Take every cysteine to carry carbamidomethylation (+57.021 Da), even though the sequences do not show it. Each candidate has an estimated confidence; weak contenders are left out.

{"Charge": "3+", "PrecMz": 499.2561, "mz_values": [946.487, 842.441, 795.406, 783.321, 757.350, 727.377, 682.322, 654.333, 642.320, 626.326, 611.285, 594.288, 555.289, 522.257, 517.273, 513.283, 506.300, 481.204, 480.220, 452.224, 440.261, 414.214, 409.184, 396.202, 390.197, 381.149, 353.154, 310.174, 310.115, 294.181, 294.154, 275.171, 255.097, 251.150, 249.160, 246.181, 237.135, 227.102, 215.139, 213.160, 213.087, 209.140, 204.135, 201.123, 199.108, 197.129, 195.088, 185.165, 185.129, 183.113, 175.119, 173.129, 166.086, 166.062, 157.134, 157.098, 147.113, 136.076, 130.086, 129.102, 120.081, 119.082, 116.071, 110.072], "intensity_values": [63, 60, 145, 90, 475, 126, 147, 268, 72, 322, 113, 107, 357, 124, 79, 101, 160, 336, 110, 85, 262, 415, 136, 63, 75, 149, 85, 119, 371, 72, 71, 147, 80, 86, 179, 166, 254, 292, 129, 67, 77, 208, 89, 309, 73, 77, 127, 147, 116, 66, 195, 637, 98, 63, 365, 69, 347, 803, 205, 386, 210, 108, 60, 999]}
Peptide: YIHVEDLADGHVK (confident, 99%)
Calculated mass: 1494.7467 Da
Error: -0.1 ppm
Matched intensity: 50%
Bond coverage: 9 of 12
Peak identities: 110.072 = Imm-H | 129.102 = y1-H2O | 130.086 = y1-NH3 | 136.076 = Imm-Y | 147.113 = y1 | 246.181 = y2 | 249.160 = a2 | 294.154 = int(GHV) | 310.115 = int(DGH) | 381.149 = int(ADGH) | 396.202 = b3-H2O | 409.184 = int(DGHV) | 414.214 = b3 | 440.261 = y4 | 481.204 = int(HVED) | 513.283 = b4 | 555.289 = y5 | 626.326 = y6 | 642.320 = b5 | 757.350 = b6

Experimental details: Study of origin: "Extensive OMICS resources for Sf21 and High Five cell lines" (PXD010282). Organisms in this study: Spodoptera frugiperda and Trichoplusia ni. Proteolytic enzyme: trypsin. Fragments with a clear isotope pattern were recalculated as singly charged ions.